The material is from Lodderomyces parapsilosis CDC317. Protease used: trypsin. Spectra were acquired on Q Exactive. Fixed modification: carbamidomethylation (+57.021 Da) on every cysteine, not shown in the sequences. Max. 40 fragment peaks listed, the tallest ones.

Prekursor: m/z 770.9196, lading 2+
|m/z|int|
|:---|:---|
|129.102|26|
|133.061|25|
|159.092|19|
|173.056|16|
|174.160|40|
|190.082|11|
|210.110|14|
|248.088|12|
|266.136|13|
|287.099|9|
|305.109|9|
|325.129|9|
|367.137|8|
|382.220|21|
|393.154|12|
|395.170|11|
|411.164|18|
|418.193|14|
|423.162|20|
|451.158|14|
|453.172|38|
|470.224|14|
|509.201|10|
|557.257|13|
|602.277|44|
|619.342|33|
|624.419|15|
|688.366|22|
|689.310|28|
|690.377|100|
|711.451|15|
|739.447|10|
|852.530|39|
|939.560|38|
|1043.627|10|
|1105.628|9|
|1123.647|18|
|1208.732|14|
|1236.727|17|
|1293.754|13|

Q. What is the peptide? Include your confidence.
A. LDLRQIISPSIGDN
Conf.: 0.99

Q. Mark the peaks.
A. 133.061 (y1) | 248.088 (y2) | 287.099 (y3-18) | 305.109 (y3) | 418.193 (y4) | 470.224 (internal PSIGD) | 602.277 (y6) | 689.310 (y7) | 711.451 (a6) | 739.447 (b6) | 852.530 (b7) | 939.560 (b8) | 1105.628 (b10-18) | 1123.647 (b10) | 1208.732 (a11) | 1236.727 (b11) | 1293.754 (b12)

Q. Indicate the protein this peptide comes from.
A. MARVEL domain-containing protein (CPAR2_807950, G8BB22, Candida parapsilosis), residues 48 to 61.

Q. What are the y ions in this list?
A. y1, y2, y3, y4, y6 and y7.

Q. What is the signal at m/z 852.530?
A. The peak at m/z 852.530 is the ion b7, which here means the first 7 residues (LDLRQII), charge 1+.

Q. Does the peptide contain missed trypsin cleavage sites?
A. Cleavage was missed after R4, for a total of 1.